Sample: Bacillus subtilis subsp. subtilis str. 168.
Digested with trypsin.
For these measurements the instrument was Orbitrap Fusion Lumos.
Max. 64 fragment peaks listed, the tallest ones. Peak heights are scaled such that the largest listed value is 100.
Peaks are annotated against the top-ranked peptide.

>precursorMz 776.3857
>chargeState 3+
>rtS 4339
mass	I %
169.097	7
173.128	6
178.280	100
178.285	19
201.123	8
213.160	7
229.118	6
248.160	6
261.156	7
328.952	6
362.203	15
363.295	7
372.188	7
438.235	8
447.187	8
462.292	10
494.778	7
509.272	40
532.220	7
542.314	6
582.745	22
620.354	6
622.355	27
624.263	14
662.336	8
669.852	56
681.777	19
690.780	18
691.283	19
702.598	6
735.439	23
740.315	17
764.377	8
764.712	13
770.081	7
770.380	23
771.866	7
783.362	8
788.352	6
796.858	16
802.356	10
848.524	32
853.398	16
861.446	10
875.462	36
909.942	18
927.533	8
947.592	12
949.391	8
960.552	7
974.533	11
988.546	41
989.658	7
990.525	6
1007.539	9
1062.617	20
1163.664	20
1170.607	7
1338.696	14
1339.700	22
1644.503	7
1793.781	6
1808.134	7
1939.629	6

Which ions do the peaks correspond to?
261.156  y2 +NK
362.203  y3 +T
509.272  y4 +F
622.355  y5 +L
735.439  y6 +L
848.524  y7 +L
947.592  y8 +V
1062.617  y9 +D
1163.664  y10 +T
802.356  b6
949.391  b7 +M[Oxidation]
532.220  b8^2+ +N
582.745  b9^2+ +T
690.780  b11^2+ +TD
740.315  b12^2+ +V
796.858  b13^2+ +L
853.398  b14^2+ +L
909.942  b15^2+ +L
624.263  b10-H2O^2+
681.777  b11-H2O^2+
770.380  precursor-H2O^3+
213.160  VL internal
691.283  b11^2+ M+1

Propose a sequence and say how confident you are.
M[Oxidation]LHQFEM[Oxidation]NTTDVLLLFTNK
Confidence: very strong, 99%